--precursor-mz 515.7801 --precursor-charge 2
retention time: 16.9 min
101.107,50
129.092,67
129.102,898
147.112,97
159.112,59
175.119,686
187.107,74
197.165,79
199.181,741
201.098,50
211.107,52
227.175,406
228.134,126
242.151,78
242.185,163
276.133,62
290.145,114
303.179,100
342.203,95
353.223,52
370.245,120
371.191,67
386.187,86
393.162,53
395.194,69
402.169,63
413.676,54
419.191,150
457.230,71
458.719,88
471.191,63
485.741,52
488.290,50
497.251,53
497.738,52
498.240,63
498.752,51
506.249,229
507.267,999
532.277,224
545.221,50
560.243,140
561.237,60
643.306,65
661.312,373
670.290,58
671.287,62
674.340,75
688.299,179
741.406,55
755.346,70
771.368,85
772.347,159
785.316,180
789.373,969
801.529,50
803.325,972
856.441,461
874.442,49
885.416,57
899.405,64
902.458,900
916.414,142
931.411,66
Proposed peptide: KLQEIEDR
ID confidence: 99%
Also possible: none in contention
PTMs: none; Precursor mass error: +0.2 ppm; Matched intensity: 50%; Cleavages seen: 7 of 7; Observed mass: 1029.546 Da; Residues whose order the peaks leave open: none
Fragment ions: 175.12: y(1), 290.15: y(2), 419.19: y(3), 532.28: y(4), 661.31: y(5), 789.37: y(6), 395.19: y(6)++, 902.46: y(7), 242.19: b(2), 370.25: b(3), 741.41: b(6), 856.44: b(7), 402.17: y(3)-NH3, 643.31: y(5)-H2O, 771.37: y(6)-H2O, 772.35: y(6)-NH3, 386.19: y(6)-H2O++, 885.42: y(7)-NH3, 353.22: b(3)-NH3, 101.11: a(1), 507.27: precursor-NH3++, 242.15: int(LQ), 371.19: int(LQE)

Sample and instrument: The sample: run type: standard. MS/MS fragmentation: HCD. Material: synthetic peptides.